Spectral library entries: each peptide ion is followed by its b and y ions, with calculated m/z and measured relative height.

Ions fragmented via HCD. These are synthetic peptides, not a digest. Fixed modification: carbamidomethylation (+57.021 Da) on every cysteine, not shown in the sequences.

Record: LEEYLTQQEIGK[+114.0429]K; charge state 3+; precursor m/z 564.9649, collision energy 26
147.113 ... 12 "y1", 243.134 ... 91 "b2", 280.182 ... 7 "y4^2", 344.703 ... 2 "y5^2", 372.177 ... 31 "b3"
389.251 ... 12 "y2", 408.732 ... 7 "y6^2", 446.272 ... 100 "y3", 472.762 ... 10 "y7^2", 523.285 ... 30 "y8^2"
535.240 ... 37 "b4", 559.356 ... 91 "y4", 579.828 ... 27 "y9^2", 648.324 ... 34 "b5", 661.359 ... 31 "y10^2"
688.399 ... 74 "y5", 725.880 ... 73 "y11^2", 749.372 ... 13 "b6", 773.891 ... 2 "b12^2", 790.402 ... 43 "y12^2"
816.457 ... 56 "y6", 877.430 ... 8 "b7", 944.516 ... 15 "y7", 1005.489 ... 7 "b8", 1045.564 ... 21 "y8"
1134.531 ... 9 "b9", 1158.648 ... 6 "y9", 1304.637 ... 2 "b11"

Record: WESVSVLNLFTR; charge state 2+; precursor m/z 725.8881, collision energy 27
175.119 ... 4 "y1", 276.167 ... 8 "y2", 316.129 ... 69 "b2", 403.161 ... 26 "b3", 423.235 ... 15 "y3"
502.230 ... 4 "b4", 536.319 ... 8 "y4", 589.262 ... 3 "b5", 650.362 ... 28 "y5", 688.330 ... 2 "b6"
763.446 ... 56 "y6", 862.515 ... 23 "y7", 949.547 ... 93 "y8", 1028.541 ... 1 "b9", 1048.615 ... 22 "y9"
1135.647 ... 100 "y10", 1264.690 ... 13 "y11"

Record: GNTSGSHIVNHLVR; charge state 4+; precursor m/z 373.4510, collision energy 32
172.072 ... 28 "b2", 175.119 ... 42 "y1", 262.669 ... 42 "y4^2", 274.187 ... 83 "y2", 319.690 ... 19 "y5^2"
329.866 ... 28 "y8^3", 358.877 ... 14 "y9^3", 369.224 ... 28 "y6^2", 377.884 ... 19 "y10^3", 387.271 ... 100 "y3"
406.895 ... 17 "y11^3", 425.767 ... 22 "y7^2", 494.296 ... 25 "y8^2", 524.330 ... 36 "y4", 537.812 ... 6 "y9^2"
566.323 ... 14 "y10^2", 609.839 ... 11 "y11^2", 638.373 ... 56 "y5", 737.442 ... 64 "y6", 850.526 ... 31 "y7"

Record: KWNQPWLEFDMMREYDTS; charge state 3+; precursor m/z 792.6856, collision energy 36
104.052 ... 24 "Imm-M", 106.050 ... 81 "y1", 207.098 ... 100 "y2", 315.182 ... 16 "b2", 322.124 ... 5 "y3"
327.672 ... 6 "b5^2", 420.711 ... 21 "b6^2", 477.253 ... 6 "b7^2", 557.283 ... 73 "b4", 654.336 ... 35 "b5"
770.332 ... 24 "y6", 840.415 ... 67 "b6", 881.913 ... 8 "b13^2", 901.372 ... 24 "y7", 946.435 ... 14 "b14^2"
953.499 ... 30 "b7", 1027.966 ... 6 "b15^2", 1032.412 ... 22 "y8", 1082.542 ... 22 "b8", 1085.480 ... 37 "b16^2"
1147.439 ... 32 "y9", 1294.508 ... 19 "y10", 1344.637 ... 8 "b10"